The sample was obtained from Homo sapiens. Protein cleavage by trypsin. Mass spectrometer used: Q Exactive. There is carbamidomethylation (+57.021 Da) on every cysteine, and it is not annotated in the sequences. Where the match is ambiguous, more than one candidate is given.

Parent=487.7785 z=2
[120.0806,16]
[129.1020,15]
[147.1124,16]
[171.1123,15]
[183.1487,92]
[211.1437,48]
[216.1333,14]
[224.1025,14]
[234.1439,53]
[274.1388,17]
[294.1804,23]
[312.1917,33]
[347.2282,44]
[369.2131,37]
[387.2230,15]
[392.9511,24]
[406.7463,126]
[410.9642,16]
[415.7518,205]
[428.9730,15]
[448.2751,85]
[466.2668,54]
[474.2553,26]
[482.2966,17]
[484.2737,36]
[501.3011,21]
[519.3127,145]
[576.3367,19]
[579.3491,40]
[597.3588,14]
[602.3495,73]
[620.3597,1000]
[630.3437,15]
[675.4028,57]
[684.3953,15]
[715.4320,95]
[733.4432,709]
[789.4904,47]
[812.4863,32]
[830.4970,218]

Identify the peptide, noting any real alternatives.
(+43.01)-TPLTATLSK (strong, 85%)

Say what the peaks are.
y1+	147.1124
y2+	234.1439
y3+	347.2282
y4+	448.2751
y5+	519.3127
y6+	620.3597
y7+	733.4432
y8+	830.4970
y8++	415.7518
y1-H2O+	129.1020
y2-H2O+	216.1333
y5-H2O+	501.3011
y6-H2O+	602.3495
y7-H2O+	715.4320
y8-H2O+	812.4863
y8-H2O++	406.7463
b2-H2O+	224.1025
int. PL-CO	183.1487
int. PL	211.1437
int. TAT	274.1388
int. PLT-H2O	294.1804
int. PLT	312.1917
int. LTAT	387.2230
int. PLTAT	484.2737
int. PLTATL	597.3588

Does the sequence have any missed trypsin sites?
Zero missed sites.

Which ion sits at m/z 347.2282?
The peak at m/z 347.2282 comes from y3+, that is, the last 3 residues (LSK), charge 1+.

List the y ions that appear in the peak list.
y1, y2, y3, y4, y5, y6, y7 and y8.